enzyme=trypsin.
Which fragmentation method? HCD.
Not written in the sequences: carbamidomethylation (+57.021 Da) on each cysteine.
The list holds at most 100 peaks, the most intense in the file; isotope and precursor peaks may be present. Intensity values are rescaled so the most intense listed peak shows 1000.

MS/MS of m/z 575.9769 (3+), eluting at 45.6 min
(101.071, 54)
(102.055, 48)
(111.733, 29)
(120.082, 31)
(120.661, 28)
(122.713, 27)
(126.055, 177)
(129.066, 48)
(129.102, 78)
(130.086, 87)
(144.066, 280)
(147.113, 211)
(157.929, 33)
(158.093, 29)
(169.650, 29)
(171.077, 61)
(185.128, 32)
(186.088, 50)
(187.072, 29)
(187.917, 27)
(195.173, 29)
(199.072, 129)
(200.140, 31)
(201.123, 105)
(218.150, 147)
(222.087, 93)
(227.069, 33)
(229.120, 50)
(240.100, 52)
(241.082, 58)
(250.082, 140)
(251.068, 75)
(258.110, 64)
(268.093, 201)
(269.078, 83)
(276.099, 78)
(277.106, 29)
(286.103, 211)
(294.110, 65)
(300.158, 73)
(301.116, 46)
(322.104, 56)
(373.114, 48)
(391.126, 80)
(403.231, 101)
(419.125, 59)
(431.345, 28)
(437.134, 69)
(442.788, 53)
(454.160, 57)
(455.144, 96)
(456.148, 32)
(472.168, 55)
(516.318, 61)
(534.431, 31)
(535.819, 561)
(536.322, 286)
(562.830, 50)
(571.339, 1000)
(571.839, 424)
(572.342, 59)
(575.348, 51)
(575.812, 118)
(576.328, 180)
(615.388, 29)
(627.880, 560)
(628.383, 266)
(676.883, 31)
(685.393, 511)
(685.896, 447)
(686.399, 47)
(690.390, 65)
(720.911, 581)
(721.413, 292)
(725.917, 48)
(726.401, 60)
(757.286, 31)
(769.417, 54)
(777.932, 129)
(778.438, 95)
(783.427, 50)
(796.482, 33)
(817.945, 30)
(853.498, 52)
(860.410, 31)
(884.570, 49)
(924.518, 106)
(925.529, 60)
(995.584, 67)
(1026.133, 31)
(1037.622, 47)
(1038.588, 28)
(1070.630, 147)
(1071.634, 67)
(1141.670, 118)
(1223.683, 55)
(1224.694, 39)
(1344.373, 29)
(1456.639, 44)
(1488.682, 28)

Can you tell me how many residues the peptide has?
Residues: 16.

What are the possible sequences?
1. [Acetyl]-ENADLAGELRVLGQAK - high, 99%

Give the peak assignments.
y1 +K: 147.113
y2 +A: 218.150
y4 +GQ: 403.231
y5 +L: 516.318
y6 +V: 615.388
y8 +LR: 884.570
y8^2: 442.788
y10 +GE: 1070.630
y10^2: 535.819
y11 +A: 1141.670
y11^2: 571.339
y12^2 +L: 627.880
y13^2 +D: 685.393
y14^2 +A: 720.911
y15^2 +N: 777.932
b2 +[Acetyl]-EN: 286.103
b4 +AD: 472.168
y1-H2O: 129.102
y1-NH3: 130.086
y2-H2O: 200.140
y2-NH3: 201.123
y11-NH3^2: 562.830
y13-NH3^2: 676.883
y15-NH3^2: 769.417
b2-H2O: 268.093
b2-NH3: 269.078
b4-H2O: 454.160
b4-NH3: 455.144
a1: 144.066
a2: 258.110
int. AG: 129.066
int. NA-CO: 158.093
int. LA: 185.128
int. NA: 186.088
int. AD: 187.072
int. DL: 229.120
int. NAD: 301.116
Q immonium: 101.071
E immonium: 102.055
b4-NH3 isotope: 456.148
y10^2 isotope: 536.322
y11^2 isotope: 571.839
y11^2 2nd isotope: 572.342
y12^2 isotope: 628.383
y13^2 isotope: 685.896
y13^2 2nd isotope: 686.399
y14^2 isotope: 721.413
y15^2 isotope: 778.438
y10 isotope: 1071.634

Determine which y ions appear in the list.
y1, y2, y4, y5, y6, y8, y10, y11, y12, y13, y14 and y15.

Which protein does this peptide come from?
Myosin-11 (MYH11, P35749), residues 1232 to 1247.